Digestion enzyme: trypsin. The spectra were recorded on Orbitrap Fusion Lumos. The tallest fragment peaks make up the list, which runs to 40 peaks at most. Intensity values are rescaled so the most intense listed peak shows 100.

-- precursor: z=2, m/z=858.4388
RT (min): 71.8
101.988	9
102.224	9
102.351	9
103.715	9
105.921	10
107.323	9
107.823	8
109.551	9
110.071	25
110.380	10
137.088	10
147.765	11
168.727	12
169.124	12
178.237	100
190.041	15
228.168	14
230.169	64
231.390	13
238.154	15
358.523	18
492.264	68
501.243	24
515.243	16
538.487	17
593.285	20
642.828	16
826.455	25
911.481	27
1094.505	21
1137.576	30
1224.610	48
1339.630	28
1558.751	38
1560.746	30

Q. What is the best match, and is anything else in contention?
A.
1) (tmt)-FDSPESHVGVAWR	99%

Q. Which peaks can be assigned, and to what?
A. y8 = 911.481, y10 = 1137.576, y11 = 1224.610, y12 = 1339.630, b2 = 492.264, b7 2+ = 515.243, b9 2+ = 593.285, b10 2+ = 642.828, imm(H) = 110.071, tag ion = 230.169

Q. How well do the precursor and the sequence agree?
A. Calculated m/z 858.4388 implies an error of 0.0 ppm.

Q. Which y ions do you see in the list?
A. y8, y10, y11 and y12.

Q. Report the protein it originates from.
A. Cystathionine beta-synthase (CBS, A0ABI7ZK01), residues 436 to 448.

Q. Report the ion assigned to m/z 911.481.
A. Assignment for m/z 911.481: y8, i.e. the last 8 residues (SHVGVAWR), charge 1+.